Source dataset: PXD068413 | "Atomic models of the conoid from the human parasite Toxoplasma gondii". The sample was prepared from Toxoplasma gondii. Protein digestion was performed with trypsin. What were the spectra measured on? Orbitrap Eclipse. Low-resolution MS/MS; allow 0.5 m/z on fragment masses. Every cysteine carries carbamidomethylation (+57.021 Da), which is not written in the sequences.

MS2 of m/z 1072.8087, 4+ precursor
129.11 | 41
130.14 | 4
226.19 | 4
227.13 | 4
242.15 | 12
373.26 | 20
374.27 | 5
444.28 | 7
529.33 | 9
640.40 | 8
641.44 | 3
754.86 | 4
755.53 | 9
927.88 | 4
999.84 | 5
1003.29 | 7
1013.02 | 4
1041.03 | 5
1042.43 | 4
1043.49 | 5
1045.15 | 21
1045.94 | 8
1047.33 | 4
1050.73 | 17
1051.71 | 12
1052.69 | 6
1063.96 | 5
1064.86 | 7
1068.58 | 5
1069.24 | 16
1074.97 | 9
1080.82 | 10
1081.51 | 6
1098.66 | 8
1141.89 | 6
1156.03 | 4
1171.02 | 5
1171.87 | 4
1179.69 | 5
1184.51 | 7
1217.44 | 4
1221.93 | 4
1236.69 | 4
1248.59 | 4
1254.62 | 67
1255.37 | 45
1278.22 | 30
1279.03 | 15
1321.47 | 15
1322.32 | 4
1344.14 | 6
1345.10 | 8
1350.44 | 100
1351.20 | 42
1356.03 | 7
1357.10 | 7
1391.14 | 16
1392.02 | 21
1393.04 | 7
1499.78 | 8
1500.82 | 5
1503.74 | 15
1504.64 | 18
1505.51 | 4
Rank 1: LKSEAPLEETGKPKPEVDTLETSATRVDTDPEALGPLPEK (probable)
Mods: none | Share of listed intensity explained: 22% | Cleavages seen: 8 of 39 | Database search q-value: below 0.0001 | Taxon: Toxoplasma gondii | Observed mass: 4287.206 Da
Peak assignments:
129.11 | 41 y1-18
130.14 | 4 unknown
226.19 | 4 unknown
227.13 | 4 unknown
242.15 | 12 b2
373.26 | 20 y3
374.27 | 5 y3 13C
444.28 | 7 unknown
529.33 | 9 b5
640.40 | 8 y6
641.44 | 3 y6 13C
754.86 | 4 unknown
755.53 | 9 unknown
927.88 | 4 unknown
999.84 | 5 unknown
1003.29 | 7 unknown
1013.02 | 4 unknown
1041.03 | 5 unknown
1042.43 | 4 unknown
1043.49 | 5 unknown
1045.15 | 21 unknown
1045.94 | 8 unknown
1047.33 | 4 unknown
1050.73 | 17 y10
1051.71 | 12 y10 13C
1052.69 | 6 unknown
1063.96 | 5 unknown
1064.86 | 7 unknown
1068.58 | 5 unknown
1069.24 | 16 unknown
1074.97 | 9 unknown
1080.82 | 10 unknown
1081.51 | 6 b10-17
1098.66 | 8 b10
1141.89 | 6 unknown
1156.03 | 4 unknown
1171.02 | 5 unknown
1171.87 | 4 unknown
1179.69 | 5 unknown
1184.51 | 7 unknown
1217.44 | 4 unknown
1221.93 | 4 unknown
1236.69 | 4 unknown
1248.59 | 4 unknown
1254.62 | 67 unknown
1255.37 | 45 unknown
1278.22 | 30 unknown
1279.03 | 15 unknown
1321.47 | 15 unknown
1322.32 | 4 unknown
1344.14 | 6 unknown
1345.10 | 8 unknown
1350.44 | 100 unknown
1351.20 | 42 unknown
1356.03 | 7 unknown
1357.10 | 7 unknown
1391.14 | 16 y26(2+)
1392.02 | 21 unknown
1393.04 | 7 unknown
1499.78 | 8 unknown
1500.82 | 5 unknown
1503.74 | 15 y28(2+)
1504.64 | 18 unknown
1505.51 | 4 unknown